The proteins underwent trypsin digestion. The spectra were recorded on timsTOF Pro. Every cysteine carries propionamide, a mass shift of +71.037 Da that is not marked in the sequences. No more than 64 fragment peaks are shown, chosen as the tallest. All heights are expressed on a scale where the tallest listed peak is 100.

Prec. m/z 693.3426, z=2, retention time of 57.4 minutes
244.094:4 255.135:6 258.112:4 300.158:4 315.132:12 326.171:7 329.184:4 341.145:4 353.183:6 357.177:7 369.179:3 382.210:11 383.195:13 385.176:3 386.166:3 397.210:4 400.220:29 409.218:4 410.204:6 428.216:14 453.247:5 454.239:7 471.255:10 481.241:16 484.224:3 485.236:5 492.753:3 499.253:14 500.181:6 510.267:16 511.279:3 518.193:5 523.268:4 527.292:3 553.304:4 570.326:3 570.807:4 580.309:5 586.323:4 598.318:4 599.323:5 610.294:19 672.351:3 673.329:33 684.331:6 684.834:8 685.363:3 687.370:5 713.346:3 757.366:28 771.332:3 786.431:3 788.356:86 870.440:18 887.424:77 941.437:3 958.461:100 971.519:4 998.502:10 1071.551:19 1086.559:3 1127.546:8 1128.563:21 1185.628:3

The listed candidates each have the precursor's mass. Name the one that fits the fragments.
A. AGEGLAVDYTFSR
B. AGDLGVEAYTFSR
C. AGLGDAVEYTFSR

Candidate A.

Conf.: 99%
Peak labels:
mz,ion
244.094,internal GEG
258.112,b3
300.158,internal EGL
315.132,b4
357.177,internal GEGL
386.166,y6-NH3++
400.220,a5
409.218,y3
410.204,b5-H2O
428.216,b5
471.255,a6
481.241,b6-H2O
499.253,b6
510.267,y4
570.326,a7
580.309,b7-H2O
598.318,b7
673.329,y5
684.331,precursor-H2O++
684.834,precursor-H2O++ M+1
713.346,b8
771.332,y6-NH3
788.356,y6
887.424,y7
941.437,y8-NH3
958.461,y8
1071.551,y9
1128.563,y10